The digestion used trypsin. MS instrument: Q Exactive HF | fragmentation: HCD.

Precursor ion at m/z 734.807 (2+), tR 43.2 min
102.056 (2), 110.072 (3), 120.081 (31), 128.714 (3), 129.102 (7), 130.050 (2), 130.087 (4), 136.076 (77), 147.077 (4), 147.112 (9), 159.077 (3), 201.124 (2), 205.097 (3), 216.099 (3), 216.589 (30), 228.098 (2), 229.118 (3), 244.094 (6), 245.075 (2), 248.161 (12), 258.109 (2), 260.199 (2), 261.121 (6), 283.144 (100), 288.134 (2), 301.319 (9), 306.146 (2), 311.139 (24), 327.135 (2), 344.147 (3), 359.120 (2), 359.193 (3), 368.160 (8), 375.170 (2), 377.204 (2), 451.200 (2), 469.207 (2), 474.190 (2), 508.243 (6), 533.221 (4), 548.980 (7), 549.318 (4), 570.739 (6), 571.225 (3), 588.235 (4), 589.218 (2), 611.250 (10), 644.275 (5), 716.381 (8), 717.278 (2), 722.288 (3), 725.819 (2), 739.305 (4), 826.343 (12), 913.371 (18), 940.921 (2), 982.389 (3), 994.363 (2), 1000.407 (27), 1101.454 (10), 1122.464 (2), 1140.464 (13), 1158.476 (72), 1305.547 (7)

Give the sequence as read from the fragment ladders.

A precursor at m/z 734.807 with charge 2+ means a neutral mass of 1467.599 Da.

y fragments, read from the C-terminus, starting with one water and one proton (19.018):
y1 147.112: +128.094 = K
y2 248.161: +101.049 = T
y3 377.204: +129.043 = E
y4 508.243: +131.039 = M
y5 611.250: +103.007 = C
y6 739.305: +128.055 = Q
y7 826.343: +87.038 = S
y8 913.371: +87.028 = S
y9 1000.407: +87.036 = S
y10 1101.454: +101.047 = T
y11 1158.476: +57.022 = G
y12 1305.547: +147.071 = F
The last y ion falls 163.06 short of MH+, which corresponds to Y

Stepping through the b ions from the N-terminus, beginning from a proton (1.007):
b2 311.139: +310.132 = a gap that may be F + Y (this step gives no order)
b3 368.160: +57.021 = G
b4 469.207: +101.047 = T

The spectrum matches YFGTSSSQCMETK, whose calculated mass is 1467.601 Da.

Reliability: almost certain
Ions assigned: 102.056 -> immonium E, 120.081 -> immonium F, 129.102 -> y(1)-18, 130.087 -> y(1)-17, 136.076 -> immonium Y, 147.112 -> y(1), 159.077 -> int. GT, 205.097 -> int. FG, 216.099 -> int. SQ, 248.161 -> y(2), 283.144 -> a(2), 288.134 -> int. FGT-18, 306.146 -> int. FGT, 311.139 -> b(2), 359.193 -> y(3)-18, 368.160 -> b(3), 377.204 -> y(3), 451.200 -> b(4)-18, 469.207 -> b(4), 508.243 -> y(4), 570.739 -> y(11)-18^2, 571.225 -> y(11)-17^2, 611.250 -> y(5), 644.275 -> y(12)-18^2, 722.288 -> y(6)-17, 739.305 -> y(6), 826.343 -> y(7), 913.371 -> y(8), 982.389 -> y(9)-18, 1000.407 -> y(9), 1101.454 -> y(10), 1140.464 -> y(11)-18, 1158.476 -> y(11), 1305.547 -> y(12)